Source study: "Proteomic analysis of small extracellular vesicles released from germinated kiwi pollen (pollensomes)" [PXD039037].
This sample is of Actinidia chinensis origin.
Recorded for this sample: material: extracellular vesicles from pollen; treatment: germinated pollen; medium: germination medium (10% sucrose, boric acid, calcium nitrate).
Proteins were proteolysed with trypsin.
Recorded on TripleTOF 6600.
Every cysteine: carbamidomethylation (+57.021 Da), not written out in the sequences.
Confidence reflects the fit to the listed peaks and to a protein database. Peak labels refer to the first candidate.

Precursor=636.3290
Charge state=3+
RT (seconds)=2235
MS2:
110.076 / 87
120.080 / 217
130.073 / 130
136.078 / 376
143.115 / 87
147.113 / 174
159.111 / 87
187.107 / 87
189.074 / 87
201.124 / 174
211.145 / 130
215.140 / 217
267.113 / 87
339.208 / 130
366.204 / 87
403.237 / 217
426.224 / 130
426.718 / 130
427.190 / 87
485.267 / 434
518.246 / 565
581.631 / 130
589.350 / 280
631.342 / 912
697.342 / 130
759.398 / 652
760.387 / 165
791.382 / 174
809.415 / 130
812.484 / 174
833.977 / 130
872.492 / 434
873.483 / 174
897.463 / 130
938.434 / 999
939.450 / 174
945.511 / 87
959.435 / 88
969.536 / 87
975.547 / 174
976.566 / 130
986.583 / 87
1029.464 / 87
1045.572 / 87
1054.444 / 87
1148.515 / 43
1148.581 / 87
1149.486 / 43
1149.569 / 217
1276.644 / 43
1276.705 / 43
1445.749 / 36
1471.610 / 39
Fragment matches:
y3 403.237
y5 631.342
y6 759.398
y7 872.492
y8 969.536
y8 2+ 485.267
b6 791.382
b7 938.434
b8 2+ 518.246
b9 1148.581
b10 1276.644
b13 2+ 809.415
internal-PL 211.145
imm F 120.080
imm Y 136.078
Suggested sequence: INDRYEFPLQLDLDR
Est. probability: 0.99
Chemical formula: C85H131N23O27 | Calculated monoisotopic mass: 1905.9585 Da